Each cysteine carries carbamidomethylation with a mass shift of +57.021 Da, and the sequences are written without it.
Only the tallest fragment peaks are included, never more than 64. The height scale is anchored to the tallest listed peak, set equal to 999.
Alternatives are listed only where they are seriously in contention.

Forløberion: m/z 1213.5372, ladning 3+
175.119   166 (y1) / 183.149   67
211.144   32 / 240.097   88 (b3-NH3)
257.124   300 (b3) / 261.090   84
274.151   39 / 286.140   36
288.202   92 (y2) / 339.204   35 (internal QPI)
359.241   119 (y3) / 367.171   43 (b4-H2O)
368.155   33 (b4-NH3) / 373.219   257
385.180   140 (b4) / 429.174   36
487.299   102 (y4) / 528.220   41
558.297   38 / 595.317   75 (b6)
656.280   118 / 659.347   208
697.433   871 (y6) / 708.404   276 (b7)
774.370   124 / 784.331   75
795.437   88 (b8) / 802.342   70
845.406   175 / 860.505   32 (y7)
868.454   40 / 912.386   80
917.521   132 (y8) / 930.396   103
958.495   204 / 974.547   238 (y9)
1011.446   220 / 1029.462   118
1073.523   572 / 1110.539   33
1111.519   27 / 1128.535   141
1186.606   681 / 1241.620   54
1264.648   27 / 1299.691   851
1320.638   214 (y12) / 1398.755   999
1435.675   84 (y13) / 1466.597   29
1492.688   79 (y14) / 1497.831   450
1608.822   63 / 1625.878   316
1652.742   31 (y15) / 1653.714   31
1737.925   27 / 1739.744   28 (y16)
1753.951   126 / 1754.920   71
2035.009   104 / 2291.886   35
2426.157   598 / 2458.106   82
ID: GAQQPIISPDDLLSCCGSSCGN(+0.98)GCEGGYPIQALR
How sure: secure, 99%
Modifications: deamidation on N22
Backbone bonds with an ion: 18 of 33
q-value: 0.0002
Organism: Caenorhabditis elegans
Precursor neutral mass: 3637.590 Da
Residues the ladder does not order: G1-Q3, P5-I6, P9-S18, G23-E25, P29-I30

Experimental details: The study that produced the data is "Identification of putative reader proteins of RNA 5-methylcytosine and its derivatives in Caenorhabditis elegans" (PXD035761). Organism(s): Caenorhabditis elegans. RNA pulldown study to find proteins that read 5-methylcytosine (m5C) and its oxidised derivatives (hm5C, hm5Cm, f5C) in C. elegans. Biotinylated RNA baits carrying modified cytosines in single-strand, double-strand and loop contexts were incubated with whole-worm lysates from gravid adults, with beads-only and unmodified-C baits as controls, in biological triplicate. Recorded for this sample: material: whole worm lysate, RNA bait pulldown; time: gravid adult; medium: NGM plates with E. coli HB101. The sample was digested using trypsin. MS used: Q Exactive. Fragments with a clear isotope pattern were recalculated as singly charged ions.